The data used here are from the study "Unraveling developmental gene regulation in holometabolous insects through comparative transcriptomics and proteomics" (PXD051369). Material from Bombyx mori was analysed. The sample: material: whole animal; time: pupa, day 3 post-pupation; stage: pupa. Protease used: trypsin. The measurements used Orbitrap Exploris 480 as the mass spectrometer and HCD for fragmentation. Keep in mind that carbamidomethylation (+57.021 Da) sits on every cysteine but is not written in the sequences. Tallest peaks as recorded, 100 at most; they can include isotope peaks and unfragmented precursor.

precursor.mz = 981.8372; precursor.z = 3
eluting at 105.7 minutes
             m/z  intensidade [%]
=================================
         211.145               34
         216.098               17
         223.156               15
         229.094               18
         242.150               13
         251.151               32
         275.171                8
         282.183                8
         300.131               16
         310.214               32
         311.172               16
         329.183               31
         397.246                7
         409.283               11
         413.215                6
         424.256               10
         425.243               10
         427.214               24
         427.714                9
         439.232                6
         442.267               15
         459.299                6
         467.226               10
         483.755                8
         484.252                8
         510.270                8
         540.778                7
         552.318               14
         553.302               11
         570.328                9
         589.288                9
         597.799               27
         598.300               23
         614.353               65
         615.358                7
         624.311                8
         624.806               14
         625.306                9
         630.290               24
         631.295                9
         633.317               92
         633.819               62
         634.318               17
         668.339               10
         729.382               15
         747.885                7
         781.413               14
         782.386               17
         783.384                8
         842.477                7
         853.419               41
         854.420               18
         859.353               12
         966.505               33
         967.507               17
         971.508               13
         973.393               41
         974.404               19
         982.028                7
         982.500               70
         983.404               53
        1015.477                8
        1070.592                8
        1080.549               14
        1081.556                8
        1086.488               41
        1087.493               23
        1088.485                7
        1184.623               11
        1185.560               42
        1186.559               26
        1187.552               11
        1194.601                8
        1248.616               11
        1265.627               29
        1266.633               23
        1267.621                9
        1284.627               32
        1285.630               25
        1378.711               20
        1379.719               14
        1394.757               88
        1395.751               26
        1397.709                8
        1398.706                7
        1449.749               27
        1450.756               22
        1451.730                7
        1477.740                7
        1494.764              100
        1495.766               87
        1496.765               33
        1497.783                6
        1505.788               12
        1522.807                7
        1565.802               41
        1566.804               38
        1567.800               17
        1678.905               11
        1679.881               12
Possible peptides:
  HLSTASANAINNAIAPIVVLNNDYYER | 99%
Modified residues: none | Elemental formula: C129H203N37O42 | Monoisotopic mass: 2942.4886 Da | Precursor mass error: +0.4 ppm | Bond coverage: 19 of 26 | Precursor neutral mass: 2942.490 Da | Residues whose order the peaks leave open: H1-L2, S3-T4, S6-A7, L20-N21, N22-D23, Y25-R27
Marked peaks: {"211.145": "PI internal", "223.156": "a2+", "229.094": "NN internal", "251.151": "b2+", "282.183": "IAP internal", "300.131": "NNA internal", "310.214": "PIV internal", "409.283": "PIVV internal", "413.215": "NAIN internal", "427.214": "b9++", "427.714": "b9++ 13C", "439.232": "b4+", "467.226": "y3+", "483.755": "b10++", "484.252": "b10++ 13C", "510.270": "b5+", "540.778": "b11++", "589.288": "b12-NH3++", "597.799": "b12++", "598.300": "b12++ 13C", "624.311": "b13-H2O++", "624.806": "b13-NH3++", "625.306": "b13-NH3++ 13C", "630.290": "y4+", "631.295": "y4+ 13C", "633.317": "b13++", "633.819": "b13++ 13C", "634.318": "b13++ 13C2", "668.339": "b7+", "747.885": "y12++", "782.386": "b8+", "783.384": "b8+ 13C", "853.419": "b9+", "854.420": "b9+ 13C", "859.353": "y6+", "966.505": "b10+", "967.507": "b10+ 13C", "1080.549": "b11+", "1081.556": "b11+ 13C", "1086.488": "y8+", "1087.493": "y8+ 13C", "1185.560": "y9+", "1186.559": "y9+ 13C", "1187.552": "y9+ 13C2", "1194.601": "b12+", "1265.627": "b13+", "1266.633": "b13+ 13C", "1284.627": "y10+", "1285.630": "y10+ 13C", "1378.711": "b14+", "1379.719": "b14+ 13C", "1397.709": "y11+", "1398.706": "y11+ 13C", "1449.749": "b15+", "1450.756": "b15+ 13C", "1477.740": "y12-NH3+", "1494.764": "y12+", "1495.766": "y12+ 13C", "1496.765": "y12+ 13C2", "1565.802": "y13+", "1566.804": "y13+ 13C", "1567.800": "y13+ 13C2"}